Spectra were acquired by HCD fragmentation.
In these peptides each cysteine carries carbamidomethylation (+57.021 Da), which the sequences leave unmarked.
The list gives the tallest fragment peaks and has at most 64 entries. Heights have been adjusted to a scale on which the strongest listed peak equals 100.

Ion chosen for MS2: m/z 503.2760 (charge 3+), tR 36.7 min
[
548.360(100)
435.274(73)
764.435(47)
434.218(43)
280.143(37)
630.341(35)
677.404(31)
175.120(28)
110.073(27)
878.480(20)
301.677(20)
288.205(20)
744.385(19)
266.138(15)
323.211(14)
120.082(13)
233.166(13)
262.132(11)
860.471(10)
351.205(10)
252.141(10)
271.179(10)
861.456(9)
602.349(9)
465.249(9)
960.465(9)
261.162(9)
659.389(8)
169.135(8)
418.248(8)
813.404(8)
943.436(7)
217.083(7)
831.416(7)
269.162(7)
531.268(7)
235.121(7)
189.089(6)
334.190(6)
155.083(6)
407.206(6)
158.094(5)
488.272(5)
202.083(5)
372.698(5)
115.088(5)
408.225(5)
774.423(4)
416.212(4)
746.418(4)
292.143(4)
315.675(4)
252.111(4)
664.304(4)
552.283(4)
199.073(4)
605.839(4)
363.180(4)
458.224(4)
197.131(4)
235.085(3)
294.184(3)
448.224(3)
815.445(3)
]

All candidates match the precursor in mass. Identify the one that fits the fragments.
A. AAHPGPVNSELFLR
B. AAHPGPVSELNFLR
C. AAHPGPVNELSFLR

It is A, AAHPGPVNSELFLR. The matched b and y ions number 18 for A, 10 for B and 13 for C.

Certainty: 99%
Peak identities: 110.073 -> Imm-H; 115.088 -> a2; 120.082 -> Imm-F; 155.083 -> internal PG; 158.094 -> y1-NH3; 169.135 -> internal PV-CO; 175.120 -> y1; 189.089 -> internal SE-CO; 197.131 -> internal PV; 199.073 -> internal SE-H2O; 202.083 -> internal NS; 217.083 -> internal SE; 233.166 -> internal LF-CO; 235.121 -> internal HP; 261.162 -> internal LF; 262.132 -> b3-H2O; 266.138 -> b6 2+; 271.179 -> y2-NH3; 280.143 -> b3; 288.205 -> y2; 292.143 -> internal HPG; 315.675 -> b7 2+; 351.205 -> internal PGPV; 363.180 -> internal AHPG; 372.698 -> b8 2+; 407.206 -> b9-H2O 2+; 416.212 -> b9 2+; 418.248 -> y3-NH3; 434.218 -> b5; 435.274 -> y3; 465.249 -> internal PGPVN; 531.268 -> b6; 548.360 -> y4; 552.283 -> internal PGPVNS; 602.349 -> a7; 605.839 -> y11-H2O 2+; 630.341 -> b7; 659.389 -> y5-H2O; 677.404 -> y5; 744.385 -> b8; 746.418 -> y6-H2O; 764.435 -> y6; 813.404 -> b9-H2O; 831.416 -> b9; 860.471 -> y7-H2O; 861.456 -> y7-NH3; 878.480 -> y7; 943.436 -> b10-NH3; 960.465 -> b10